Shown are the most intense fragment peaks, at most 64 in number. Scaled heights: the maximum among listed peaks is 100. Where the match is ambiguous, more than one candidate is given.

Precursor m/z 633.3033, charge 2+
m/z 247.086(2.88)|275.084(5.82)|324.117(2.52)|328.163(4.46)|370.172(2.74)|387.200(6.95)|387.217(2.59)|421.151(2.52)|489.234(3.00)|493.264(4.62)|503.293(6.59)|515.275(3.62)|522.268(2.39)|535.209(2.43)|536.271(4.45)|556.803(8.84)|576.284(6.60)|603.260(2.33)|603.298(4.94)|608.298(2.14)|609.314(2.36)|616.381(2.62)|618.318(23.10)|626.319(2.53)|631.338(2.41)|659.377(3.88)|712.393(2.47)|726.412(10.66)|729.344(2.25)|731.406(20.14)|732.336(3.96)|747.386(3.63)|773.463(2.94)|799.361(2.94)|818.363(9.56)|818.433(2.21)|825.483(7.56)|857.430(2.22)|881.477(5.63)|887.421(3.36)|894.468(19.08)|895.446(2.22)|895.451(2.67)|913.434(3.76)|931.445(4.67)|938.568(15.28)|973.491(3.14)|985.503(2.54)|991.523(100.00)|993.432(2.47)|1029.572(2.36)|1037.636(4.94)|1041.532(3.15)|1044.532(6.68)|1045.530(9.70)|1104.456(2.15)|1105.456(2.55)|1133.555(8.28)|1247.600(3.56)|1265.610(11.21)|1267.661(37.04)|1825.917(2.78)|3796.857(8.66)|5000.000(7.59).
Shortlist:
* NC[+57.0215]PYLDTINR (0.99)
Modified residues: carbamidomethylation on C2; Elemental formula: C53H84N16O18S; Calculated monoisotopic mass: 1264.5870 Da; Precursor error: +4.0 ppm; Share of listed intensity explained: 42%; Bond coverage: 6 of 9; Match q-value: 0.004; Measured neutral mass: 1264.592 Da
Fragment annotation:
ion	m/z
y4	503.293
y5 +D	618.318
y6 +L	731.406
y7 +Y	894.468
y8 +P	991.523
y9(2+) +C[+57.0215]	576.284
b2 +NC[+57.0215]	275.084
y9-18	1133.555
a2	247.086
int(PYLD)	489.234

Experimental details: The sample was sourced from Adineta vaga. Conditions of this sample: material: whole animal soluble protein extract. The proteins underwent trypsin digestion. The instrument was timsTOF Pro.